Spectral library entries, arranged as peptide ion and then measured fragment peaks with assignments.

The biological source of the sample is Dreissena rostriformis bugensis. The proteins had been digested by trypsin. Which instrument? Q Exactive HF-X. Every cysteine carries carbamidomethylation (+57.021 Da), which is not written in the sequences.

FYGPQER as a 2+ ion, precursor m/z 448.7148
```text
136.076 / 100 "imm(Y)"
586.294 / 96 "y(5)+"
120.081 / 95 "imm(F)"
129.102 / 43
283.144 / 42 "a(2)+"
175.119 / 32 "y(1)+"
110.072 / 29
749.356 / 21 "y(6)+"
147.113 / 19
173.128 / 19
130.086 / 16
529.272 / 14 "y(4)+"
619.298 / 12
635.315 / 11
201.123 / 10
249.159 / 10
234.146 / 9
159.092 / 9
569.265 / 9 "y(5)-NH3+"
637.257 / 9
338.182 / 9
101.071 / 9 "imm(Q)"
331.197 / 8
225.099 / 8
233.165 / 8
574.319 / 8
102.055 / 8 "imm(E)"
491.240 / 8
732.373 / 8
275.125 / 7
183.113 / 7
207.112 / 6
185.092 / 6
226.120 / 5 "int(PQ)"
216.135 / 5
260.087 / 5
634.316 / 5
143.117 / 5
159.077 / 5
366.690 / 5
267.108 / 5
185.164 / 5
131.082 / 5
158.093 / 5 "y(1)-NH3+"
265.140 / 5 "y(4)++"
193.098 / 5
522.236 / 4
461.280 / 4
157.097 / 4
688.362 / 4
216.098 / 4
252.108 / 4
339.141 / 4
127.087 / 4
311.140 / 4 "b(2)+"
130.065 / 4
104.053 / 4
219.150 / 4
115.087 / 4
304.161 / 4 "y(2)+"
412.183 / 4 "int(GPQE)"
362.240 / 4
337.686 / 4
432.221 / 4 "y(3)+"
```
Certainty: 0.99

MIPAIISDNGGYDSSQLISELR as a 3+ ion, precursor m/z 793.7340
```text
504.279 / 100 "y(4)+"
617.363 / 96 "y(5)+"
217.138 / 70 "a(2)+"
730.449 / 67 "y(6)+"
282.181 / 60 "int(IPA)"
136.076 / 59 "imm(Y)"
169.097 / 54 "int(PA)"
288.204 / 51 "y(2)+"
527.362 / 40
1147.599 / 32 "y(10)+"
1032.566 / 30 "y(9)+"
858.511 / 30 "y(7)+"
866.969 / 29
945.535 / 28 "y(8)+"
245.131 / 26 "b(2)+"
175.120 / 26 "y(1)+"
395.265 / 26 "int(IPAI)"
526.307 / 25 "b(5)+"
120.081 / 20
219.113 / 18
413.225 / 18 "b(4)+"
1007.621 / 15
172.115 / 15
367.270 / 15
290.151 / 15
417.245 / 14 "y(3)+"
782.513 / 14
528.358 / 13
859.501 / 13
129.102 / 13
726.315 / 13
547.284 / 13
950.604 / 12
639.390 / 12 "b(6)+"
711.479 / 12
268.165 / 11
825.403 / 11
104.053 / 11 "imm(M)"
698.313 / 11
783.334 / 11
597.321 / 10 "int(PAIISD)"
1103.495 / 10
199.181 / 10
147.113 / 10
216.098 / 10 "int(SQ)"
529.278 / 10
627.240 / 9
439.183 / 9
101.071 / 9 "imm(Q)"
201.124 / 9 "int(IS)"
988.471 / 9
141.102 / 9 "int(PA-CO)"
475.804 / 9
853.546 / 8
808.391 / 8
331.233 / 8
310.139 / 8
709.245 / 8
210.025 / 8
640.437 / 8
271.177 / 7 "y(2)-NH3+"
254.187 / 7
727.306 / 7
381.246 / 7
```
Certainty: 0.99